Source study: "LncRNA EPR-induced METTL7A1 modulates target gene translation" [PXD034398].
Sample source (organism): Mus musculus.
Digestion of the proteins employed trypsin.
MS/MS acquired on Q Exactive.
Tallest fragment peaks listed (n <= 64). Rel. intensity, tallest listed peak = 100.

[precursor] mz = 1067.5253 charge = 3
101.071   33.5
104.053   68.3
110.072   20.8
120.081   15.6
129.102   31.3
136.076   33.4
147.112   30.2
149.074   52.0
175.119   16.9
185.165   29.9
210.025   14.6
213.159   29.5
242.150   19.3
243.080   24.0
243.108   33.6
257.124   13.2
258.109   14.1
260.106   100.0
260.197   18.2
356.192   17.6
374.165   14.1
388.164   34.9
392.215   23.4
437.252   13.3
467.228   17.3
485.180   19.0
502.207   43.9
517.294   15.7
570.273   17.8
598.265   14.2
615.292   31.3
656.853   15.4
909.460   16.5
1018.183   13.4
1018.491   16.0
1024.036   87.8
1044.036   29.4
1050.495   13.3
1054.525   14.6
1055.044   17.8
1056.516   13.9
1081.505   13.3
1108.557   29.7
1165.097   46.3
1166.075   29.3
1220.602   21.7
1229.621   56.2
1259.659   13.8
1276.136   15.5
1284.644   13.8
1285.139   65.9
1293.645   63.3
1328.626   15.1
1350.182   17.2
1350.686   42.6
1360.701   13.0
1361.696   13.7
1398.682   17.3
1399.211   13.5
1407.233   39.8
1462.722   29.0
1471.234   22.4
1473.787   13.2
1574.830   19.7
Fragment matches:
- b2, 260.106
- imm(M), 104.053
- y21-NH3(2+), 1285.139
- y21(2+), 1293.645
- y20(2+), 1229.621
- y19(2+), 1165.097
- b4, 502.207
- y22(2+) iso1, 1350.686
- b3, 388.164
- QN internal, 243.108
- imm(Q), 101.071
- y1-H2O, 129.102
- b5, 615.292
- y1, 147.112
- y18(2+), 1108.557
- y17(2+), 1044.036
- y24-NH3(2+), 1462.722
- b2-NH3, 243.080
- y24(2+), 1471.234
- y20-H2O(2+), 1220.602
- IQ internal, 242.150
- b4-NH3, 485.180
- QNI internal, 356.192
- y23-NH3(2+), 1398.682
- y22(2+), 1350.182
- y4, 517.294
- b5-NH3, 598.265
- QE internal, 258.109
- y21-H2O(2+), 1284.644
- QQ internal, 257.124
First choice: MQQNIQELEEQLEEEESARQKLQLEK (prob. 0.90)
Mods: none | Mass error: -3.9 ppm | Matched intensity: 58% | Backbone bonds with an ion: 10 of 25 | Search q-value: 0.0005 | Organism: Mus musculus